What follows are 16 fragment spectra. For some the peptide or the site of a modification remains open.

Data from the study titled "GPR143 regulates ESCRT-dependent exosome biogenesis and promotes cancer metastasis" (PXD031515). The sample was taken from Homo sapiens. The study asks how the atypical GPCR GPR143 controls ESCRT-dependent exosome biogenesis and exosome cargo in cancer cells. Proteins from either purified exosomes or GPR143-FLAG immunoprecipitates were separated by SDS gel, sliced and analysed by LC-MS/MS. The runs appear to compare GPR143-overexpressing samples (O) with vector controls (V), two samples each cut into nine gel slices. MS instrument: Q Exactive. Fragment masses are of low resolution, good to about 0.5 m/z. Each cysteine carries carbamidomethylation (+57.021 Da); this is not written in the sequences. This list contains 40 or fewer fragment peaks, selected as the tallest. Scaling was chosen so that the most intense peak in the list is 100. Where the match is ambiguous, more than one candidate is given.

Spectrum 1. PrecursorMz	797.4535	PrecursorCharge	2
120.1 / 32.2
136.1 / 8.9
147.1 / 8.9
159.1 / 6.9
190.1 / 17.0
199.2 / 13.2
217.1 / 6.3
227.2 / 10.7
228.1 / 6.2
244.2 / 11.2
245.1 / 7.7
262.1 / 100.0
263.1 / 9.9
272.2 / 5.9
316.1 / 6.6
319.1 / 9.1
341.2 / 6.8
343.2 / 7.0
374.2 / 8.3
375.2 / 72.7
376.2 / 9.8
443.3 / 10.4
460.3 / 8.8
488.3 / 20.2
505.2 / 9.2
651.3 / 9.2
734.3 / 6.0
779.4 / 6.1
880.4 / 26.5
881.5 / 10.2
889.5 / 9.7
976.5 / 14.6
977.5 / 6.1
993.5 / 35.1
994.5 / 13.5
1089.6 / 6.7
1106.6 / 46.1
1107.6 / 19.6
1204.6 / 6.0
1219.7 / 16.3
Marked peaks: none
Potential peptides: unidentified

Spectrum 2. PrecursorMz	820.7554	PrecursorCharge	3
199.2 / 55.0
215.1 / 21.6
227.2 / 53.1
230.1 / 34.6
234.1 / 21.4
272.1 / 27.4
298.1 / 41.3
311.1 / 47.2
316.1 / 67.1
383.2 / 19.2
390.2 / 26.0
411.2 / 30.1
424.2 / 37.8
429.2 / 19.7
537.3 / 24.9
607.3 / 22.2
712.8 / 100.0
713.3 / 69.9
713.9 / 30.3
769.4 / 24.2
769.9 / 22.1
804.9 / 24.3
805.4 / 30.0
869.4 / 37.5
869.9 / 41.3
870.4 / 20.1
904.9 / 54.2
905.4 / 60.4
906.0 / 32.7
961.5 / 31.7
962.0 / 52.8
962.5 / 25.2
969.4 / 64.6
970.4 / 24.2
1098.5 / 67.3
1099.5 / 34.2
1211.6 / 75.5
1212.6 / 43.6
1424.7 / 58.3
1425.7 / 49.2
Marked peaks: none
Potential peptides: no peptide assigned

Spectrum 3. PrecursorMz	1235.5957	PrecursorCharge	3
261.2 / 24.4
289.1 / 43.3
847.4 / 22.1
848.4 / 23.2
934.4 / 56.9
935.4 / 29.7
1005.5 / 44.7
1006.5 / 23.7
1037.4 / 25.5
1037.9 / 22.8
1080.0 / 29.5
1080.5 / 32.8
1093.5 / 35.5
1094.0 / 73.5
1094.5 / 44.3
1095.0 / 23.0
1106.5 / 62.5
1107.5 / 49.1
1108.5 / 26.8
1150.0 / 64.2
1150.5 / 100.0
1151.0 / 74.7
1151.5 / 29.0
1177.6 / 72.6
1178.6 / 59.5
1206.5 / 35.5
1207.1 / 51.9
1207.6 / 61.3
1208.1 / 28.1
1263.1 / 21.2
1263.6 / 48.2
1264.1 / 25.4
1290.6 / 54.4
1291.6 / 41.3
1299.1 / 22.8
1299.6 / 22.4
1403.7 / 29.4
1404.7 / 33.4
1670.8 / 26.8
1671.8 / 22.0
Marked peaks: none
Potential peptides: unknown

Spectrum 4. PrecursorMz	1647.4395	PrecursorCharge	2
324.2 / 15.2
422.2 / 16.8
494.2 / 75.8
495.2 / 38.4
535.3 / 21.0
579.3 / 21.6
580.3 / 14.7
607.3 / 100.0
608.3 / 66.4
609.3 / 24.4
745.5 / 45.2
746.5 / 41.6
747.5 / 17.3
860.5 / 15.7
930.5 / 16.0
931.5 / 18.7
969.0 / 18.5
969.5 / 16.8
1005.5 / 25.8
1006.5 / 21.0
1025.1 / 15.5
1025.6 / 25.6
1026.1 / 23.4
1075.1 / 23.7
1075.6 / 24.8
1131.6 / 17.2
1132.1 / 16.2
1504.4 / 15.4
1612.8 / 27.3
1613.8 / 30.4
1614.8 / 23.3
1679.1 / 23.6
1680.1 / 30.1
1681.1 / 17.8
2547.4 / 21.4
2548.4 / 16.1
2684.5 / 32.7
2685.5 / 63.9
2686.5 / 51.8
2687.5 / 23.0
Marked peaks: none
Potential peptides: no reliable match

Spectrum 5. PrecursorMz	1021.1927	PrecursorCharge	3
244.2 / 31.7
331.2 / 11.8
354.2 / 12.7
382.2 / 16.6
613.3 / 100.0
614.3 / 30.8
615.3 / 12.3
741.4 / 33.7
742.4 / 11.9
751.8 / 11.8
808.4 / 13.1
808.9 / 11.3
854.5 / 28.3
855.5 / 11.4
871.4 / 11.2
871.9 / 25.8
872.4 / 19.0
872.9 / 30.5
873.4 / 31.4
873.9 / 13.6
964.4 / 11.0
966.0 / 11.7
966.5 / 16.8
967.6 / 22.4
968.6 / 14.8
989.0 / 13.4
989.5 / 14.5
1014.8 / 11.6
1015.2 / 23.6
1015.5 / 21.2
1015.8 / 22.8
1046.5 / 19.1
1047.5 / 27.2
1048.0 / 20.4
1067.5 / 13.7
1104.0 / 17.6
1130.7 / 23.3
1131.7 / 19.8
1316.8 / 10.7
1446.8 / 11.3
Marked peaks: none
Potential peptides: not identified

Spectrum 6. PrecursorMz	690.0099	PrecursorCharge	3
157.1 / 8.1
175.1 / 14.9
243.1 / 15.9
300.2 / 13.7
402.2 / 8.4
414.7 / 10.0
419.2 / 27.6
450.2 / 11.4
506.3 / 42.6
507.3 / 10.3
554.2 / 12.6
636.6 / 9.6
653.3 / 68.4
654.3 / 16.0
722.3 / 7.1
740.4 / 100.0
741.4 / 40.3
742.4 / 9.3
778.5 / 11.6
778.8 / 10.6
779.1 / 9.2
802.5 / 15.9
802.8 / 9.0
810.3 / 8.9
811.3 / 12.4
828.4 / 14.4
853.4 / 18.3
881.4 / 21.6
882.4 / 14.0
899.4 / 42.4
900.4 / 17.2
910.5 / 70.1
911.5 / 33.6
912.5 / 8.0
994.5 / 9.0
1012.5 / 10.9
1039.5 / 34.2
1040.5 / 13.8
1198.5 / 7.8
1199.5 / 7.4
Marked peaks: 175.1: y1; 506.3: y8++; 243.1: b2; 910.5: b8; 828.4: b14++; 157.1: y1-H2O; 881.4: y7-NH3; 994.5: y8-NH3; 1039.5: b9-H2O; 882.4: y7-NH3 iso1; 911.5: b8 iso1; 1040.5: b9-H2O iso1
Potential peptides: {"[Acetyl]-EAQVLKQAM[Oxidation]LEKDLS[Phospho]AR": 0.85, "REGPY[Phospho]GLIICPSRELAR at M+1": 0.05}

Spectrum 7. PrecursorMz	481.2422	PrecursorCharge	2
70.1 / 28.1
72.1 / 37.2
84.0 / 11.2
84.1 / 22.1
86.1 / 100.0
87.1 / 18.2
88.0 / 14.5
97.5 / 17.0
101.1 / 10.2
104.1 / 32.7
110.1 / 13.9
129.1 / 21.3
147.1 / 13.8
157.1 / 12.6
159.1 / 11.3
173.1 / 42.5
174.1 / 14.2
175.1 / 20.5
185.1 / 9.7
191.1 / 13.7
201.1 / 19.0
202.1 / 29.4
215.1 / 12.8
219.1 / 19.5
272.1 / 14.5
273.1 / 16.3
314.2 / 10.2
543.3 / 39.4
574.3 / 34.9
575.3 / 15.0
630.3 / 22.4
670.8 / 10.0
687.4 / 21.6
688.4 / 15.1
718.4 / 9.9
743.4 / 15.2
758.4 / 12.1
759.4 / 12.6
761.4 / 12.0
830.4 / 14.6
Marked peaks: 175.1: y1; 272.1: y2; 543.3: y5; 630.3: y6; 743.4: y7; 830.4: y8; 219.1: b2; 157.1: y1-H2O; 201.1: b2-H2O; 314.2: b3-H2O; 191.1: a2; 70.1: immonium P; 86.1: immonium L/I
Potential peptides: {"MSLSPSSPR": 0.90}

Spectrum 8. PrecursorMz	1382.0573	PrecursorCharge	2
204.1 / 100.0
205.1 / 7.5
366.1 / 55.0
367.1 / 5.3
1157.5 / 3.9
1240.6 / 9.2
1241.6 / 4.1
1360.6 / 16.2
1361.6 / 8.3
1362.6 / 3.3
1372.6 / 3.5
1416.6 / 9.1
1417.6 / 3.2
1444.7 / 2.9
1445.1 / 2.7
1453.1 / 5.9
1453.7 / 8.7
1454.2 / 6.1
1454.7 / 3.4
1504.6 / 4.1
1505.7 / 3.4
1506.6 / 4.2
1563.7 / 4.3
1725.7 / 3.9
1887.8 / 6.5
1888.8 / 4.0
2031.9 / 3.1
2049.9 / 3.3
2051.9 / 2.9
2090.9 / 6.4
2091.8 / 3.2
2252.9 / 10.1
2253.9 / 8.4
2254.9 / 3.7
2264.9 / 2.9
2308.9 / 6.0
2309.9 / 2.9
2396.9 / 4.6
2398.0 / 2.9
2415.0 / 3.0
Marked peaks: none
Potential peptides: unidentified

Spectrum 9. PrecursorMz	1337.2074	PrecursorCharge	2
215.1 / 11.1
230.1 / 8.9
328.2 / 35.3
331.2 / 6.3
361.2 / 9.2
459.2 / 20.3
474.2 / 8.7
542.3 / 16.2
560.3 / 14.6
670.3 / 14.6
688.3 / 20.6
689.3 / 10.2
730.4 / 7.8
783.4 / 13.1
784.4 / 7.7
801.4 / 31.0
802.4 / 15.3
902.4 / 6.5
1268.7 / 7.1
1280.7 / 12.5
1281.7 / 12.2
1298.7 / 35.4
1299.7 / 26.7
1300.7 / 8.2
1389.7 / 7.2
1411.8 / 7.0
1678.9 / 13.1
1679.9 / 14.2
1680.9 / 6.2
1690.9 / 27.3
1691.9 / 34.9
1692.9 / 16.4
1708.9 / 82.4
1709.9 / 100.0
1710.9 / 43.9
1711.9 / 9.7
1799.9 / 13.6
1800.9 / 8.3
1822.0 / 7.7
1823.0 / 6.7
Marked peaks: none
Potential peptides: no reliable match

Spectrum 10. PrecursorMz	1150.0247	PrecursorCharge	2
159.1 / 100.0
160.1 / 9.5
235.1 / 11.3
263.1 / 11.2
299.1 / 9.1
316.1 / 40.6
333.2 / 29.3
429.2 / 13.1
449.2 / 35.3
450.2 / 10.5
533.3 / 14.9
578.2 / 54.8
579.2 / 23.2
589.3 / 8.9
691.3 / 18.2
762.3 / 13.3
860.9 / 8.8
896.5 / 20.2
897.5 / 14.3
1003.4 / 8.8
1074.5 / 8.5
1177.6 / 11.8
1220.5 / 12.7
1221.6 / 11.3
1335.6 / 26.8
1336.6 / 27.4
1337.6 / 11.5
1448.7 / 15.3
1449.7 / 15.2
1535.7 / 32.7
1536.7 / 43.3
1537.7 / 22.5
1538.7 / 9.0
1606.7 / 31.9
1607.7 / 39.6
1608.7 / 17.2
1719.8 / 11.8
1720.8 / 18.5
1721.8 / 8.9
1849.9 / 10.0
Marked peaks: none
Potential peptides: unknown

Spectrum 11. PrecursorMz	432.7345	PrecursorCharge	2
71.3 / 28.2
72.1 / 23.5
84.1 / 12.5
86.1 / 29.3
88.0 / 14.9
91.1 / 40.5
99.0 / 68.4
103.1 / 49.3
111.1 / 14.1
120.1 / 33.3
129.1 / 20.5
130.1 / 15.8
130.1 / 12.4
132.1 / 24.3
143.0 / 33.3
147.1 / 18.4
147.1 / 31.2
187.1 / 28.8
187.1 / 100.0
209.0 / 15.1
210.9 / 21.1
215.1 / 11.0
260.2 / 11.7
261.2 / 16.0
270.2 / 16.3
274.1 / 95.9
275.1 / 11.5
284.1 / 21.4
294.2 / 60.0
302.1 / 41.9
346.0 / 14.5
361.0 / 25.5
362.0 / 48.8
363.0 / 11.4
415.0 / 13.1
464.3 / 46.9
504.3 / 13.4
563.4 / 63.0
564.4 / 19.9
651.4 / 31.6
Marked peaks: none
Potential peptides: none found

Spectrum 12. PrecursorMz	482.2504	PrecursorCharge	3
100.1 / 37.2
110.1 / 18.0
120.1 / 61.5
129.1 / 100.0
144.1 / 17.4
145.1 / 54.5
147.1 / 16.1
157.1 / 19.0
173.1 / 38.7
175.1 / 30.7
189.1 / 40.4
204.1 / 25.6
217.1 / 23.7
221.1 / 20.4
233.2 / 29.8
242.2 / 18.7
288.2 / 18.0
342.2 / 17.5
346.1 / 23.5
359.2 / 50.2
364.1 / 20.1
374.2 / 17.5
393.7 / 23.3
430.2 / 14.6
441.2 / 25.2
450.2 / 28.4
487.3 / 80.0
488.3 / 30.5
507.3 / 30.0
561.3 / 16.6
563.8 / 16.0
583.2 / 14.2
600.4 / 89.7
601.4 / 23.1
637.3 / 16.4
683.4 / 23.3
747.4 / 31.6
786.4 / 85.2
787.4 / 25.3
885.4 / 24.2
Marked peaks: none
Potential peptides: not identified

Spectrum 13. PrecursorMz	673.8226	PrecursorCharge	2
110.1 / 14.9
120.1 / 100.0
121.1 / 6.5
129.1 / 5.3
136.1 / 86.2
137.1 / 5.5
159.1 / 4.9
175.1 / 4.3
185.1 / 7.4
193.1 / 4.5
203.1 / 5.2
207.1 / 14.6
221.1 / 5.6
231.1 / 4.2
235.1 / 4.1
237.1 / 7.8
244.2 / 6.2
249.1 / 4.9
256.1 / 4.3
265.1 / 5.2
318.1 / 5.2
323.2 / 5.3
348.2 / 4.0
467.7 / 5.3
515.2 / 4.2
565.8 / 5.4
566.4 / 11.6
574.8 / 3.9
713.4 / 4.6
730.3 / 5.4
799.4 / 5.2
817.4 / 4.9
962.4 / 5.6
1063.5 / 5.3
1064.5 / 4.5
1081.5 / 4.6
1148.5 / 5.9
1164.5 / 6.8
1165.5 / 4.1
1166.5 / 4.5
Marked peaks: none
Potential peptides: unidentified

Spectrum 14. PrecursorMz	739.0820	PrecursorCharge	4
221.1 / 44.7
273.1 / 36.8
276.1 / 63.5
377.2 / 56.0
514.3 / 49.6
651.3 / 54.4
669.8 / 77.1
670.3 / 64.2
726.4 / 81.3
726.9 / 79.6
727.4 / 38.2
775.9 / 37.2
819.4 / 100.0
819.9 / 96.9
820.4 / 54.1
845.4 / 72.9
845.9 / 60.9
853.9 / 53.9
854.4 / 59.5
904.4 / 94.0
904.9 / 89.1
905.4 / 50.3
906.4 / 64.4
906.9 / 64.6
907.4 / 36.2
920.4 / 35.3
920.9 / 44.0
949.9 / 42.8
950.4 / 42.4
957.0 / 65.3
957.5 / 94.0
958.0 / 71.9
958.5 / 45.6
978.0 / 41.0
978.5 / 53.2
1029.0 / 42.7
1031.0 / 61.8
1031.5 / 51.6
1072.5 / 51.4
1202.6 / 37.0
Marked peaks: none
Potential peptides: no reliable match

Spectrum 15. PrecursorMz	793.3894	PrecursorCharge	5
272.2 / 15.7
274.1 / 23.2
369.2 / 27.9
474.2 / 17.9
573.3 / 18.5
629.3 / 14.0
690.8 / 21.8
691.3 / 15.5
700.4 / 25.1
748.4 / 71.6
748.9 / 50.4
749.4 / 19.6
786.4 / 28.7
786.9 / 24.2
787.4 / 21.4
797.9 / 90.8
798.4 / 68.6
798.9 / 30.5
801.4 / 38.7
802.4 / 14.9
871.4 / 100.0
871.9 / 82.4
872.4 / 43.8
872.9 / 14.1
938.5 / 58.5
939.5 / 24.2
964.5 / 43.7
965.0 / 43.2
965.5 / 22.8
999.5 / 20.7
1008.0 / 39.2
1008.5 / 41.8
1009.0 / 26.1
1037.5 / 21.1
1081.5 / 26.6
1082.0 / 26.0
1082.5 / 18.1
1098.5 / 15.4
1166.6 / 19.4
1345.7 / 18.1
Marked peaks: none
Potential peptides: no confident match

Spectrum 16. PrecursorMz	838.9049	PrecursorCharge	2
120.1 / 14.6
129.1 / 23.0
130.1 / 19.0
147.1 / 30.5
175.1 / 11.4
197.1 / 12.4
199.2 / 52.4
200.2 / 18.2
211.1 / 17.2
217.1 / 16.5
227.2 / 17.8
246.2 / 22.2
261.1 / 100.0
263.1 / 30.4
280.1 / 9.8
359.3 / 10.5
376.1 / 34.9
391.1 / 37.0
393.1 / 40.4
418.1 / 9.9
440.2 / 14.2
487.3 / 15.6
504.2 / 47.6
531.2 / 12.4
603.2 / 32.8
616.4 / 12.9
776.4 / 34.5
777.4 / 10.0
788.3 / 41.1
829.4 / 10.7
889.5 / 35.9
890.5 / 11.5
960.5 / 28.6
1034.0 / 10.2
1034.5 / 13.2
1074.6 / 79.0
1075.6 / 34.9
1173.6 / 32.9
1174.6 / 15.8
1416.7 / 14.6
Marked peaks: none
Potential peptides: no reliable match